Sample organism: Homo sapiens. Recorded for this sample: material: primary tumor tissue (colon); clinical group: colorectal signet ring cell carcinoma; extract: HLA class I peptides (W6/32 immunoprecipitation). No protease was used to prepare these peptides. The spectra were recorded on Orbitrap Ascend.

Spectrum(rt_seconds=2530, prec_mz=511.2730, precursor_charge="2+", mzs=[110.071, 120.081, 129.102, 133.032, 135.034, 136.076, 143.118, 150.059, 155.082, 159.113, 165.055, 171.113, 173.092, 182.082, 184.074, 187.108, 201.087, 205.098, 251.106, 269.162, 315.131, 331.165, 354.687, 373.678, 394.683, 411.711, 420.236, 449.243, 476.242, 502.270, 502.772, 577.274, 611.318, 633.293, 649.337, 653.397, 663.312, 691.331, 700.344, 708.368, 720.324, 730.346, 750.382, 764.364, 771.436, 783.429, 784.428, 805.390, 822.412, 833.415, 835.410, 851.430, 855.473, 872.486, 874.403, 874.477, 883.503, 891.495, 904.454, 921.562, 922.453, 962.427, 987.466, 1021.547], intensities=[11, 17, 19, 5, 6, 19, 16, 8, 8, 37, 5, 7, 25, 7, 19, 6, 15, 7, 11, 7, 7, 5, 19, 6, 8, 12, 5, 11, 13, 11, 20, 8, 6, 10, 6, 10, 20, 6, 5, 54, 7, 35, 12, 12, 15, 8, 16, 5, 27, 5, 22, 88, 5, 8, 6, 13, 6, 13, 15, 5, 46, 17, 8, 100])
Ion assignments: 143.12 a(2), 150.06 y(1), 171.11 b(2), 251.11 y(2), 502.27 p-H2O(2+), 649.34 y(5), 750.38 y(6), 771.44 b(7), 833.42 y(7)-H2O, 851.43 y(7), 872.49 b(8), 904.45 y(8)-H2O
First choice: VATTRIETM (0.99)
PTMs: none
Monoisotopic mass: 1020.5274 Da
Precursor error: +4.0 ppm
Backbone bonds with an ion: 5 of 8
Species: Homo sapiens
Observed mass: 1020.531 Da
Stretches of unproven order: V1-A2, R5-E7